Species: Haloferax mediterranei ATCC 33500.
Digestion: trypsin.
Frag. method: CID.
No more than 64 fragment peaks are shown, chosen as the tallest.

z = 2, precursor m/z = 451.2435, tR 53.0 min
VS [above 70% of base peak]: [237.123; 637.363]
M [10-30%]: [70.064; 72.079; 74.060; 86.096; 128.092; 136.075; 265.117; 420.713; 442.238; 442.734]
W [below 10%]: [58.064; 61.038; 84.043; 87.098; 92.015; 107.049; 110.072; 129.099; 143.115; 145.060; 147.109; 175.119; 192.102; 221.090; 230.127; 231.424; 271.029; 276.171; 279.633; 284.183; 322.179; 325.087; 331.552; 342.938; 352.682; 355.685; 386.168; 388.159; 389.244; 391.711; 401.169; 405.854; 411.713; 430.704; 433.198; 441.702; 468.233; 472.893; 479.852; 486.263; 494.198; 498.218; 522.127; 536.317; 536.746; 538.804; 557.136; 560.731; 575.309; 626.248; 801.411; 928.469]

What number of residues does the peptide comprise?
Residues: 7.

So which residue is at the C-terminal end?
Arginine, R.

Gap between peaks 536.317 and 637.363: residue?
That is a gap of 101.046, so it matches threonine (T) (residue mass 101.048).

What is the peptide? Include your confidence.
TYTFTLR 95%

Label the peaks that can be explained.
a1 at 74.060, imm(L/I) at 86.096, imm(Y) at 136.075, y1 at 175.119, a2 at 237.123, b2 at 265.117, y6-H2O^2 at 391.711, p-H2O^2 at 442.238, y4 at 536.317, y5 at 637.363

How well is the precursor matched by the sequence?
The calculated value is m/z 451.2425, and the resulting error is +2.1 ppm.

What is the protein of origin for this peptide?
ABC transporter substrate-binding protein (BM92_19575, M0IQ54), residues 133 to 139.

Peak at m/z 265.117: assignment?
The ion b2 accounts for m/z 265.117: the first 2 residues (TY), charge 1+.